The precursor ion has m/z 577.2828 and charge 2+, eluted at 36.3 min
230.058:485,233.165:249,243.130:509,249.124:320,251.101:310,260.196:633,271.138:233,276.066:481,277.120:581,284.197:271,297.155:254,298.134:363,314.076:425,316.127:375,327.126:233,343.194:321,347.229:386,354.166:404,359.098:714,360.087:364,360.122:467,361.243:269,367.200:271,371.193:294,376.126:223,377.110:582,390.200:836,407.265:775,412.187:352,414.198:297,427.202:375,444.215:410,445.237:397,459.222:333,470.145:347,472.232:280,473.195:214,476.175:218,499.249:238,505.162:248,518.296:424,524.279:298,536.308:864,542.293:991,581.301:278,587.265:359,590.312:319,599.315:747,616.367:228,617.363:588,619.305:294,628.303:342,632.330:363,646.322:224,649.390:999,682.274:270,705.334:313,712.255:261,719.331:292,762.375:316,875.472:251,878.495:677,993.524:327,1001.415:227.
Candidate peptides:
1. C(+57.02)DTQIEFLK (secure, 99%)
Modifications: carbamidomethylation on C1; Theoretical neutral mass: 1152.5485 Da; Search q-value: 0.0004; Order taken from the database: L8-K9
Ion assignments:
230.058:485 <unassigned>,233.165:249 <unassigned>,243.130:509 <unassigned>,249.124:320 <unassigned>,251.101:310 <unassigned>,260.196:633 <y2+>,271.138:233 <unassigned>,276.066:481 <b2+>,277.120:581 <unassigned>,284.197:271 <unassigned>,297.155:254 <unassigned>,298.134:363 <unassigned>,314.076:425 <unassigned>,316.127:375 <unassigned>,327.126:233 <unassigned>,343.194:321 <int. TQI>,347.229:386 <unassigned>,354.166:404 <unassigned>,359.098:714 <b3-H2O+>,360.087:364 <unassigned>,360.122:467 <unassigned>,361.243:269 <unassigned>,367.200:271 <unassigned>,371.193:294 <int. QIE>,376.126:223 <unassigned>,377.110:582 <b3+>,390.200:836 <int. IEF>,407.265:775 <y3+>,412.187:352 <unassigned>,414.198:297 <unassigned>,427.202:375 <unassigned>,444.215:410 <unassigned>,445.237:397 <unassigned>,459.222:333 <unassigned>,470.145:347 <unassigned>,472.232:280 <unassigned>,473.195:214 <unassigned>,476.175:218 <unassigned>,499.249:238 <unassigned>,505.162:248 <b4+>,518.296:424 <y4-H2O+>,524.279:298 <unassigned>,536.308:864 <y4+>,542.293:991 <unassigned>,581.301:278 <unassigned>,587.265:359 <unassigned>,590.312:319 <unassigned>,599.315:747 <unassigned>,616.367:228 <unassigned>,617.363:588 <unassigned>,619.305:294 <unassigned>,628.303:342 <unassigned>,632.330:363 <unassigned>,646.322:224 <unassigned>,649.390:999 <y5+>,682.274:270 <unassigned>,705.334:313 <unassigned>,712.255:261 <unassigned>,719.331:292 <unassigned>,762.375:316 <unassigned>,875.472:251 <unassigned>,878.495:677 <y7+>,993.524:327 <y8+>,1001.415:227 <unassigned>.

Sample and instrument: The sample was prepared from Arabidopsis thaliana. Recorded for this sample: extract: IgG bead affinity purification, in-gel tryptic digest. Enzymatic digestion was performed using trypsin. The peptides were measured on maXis.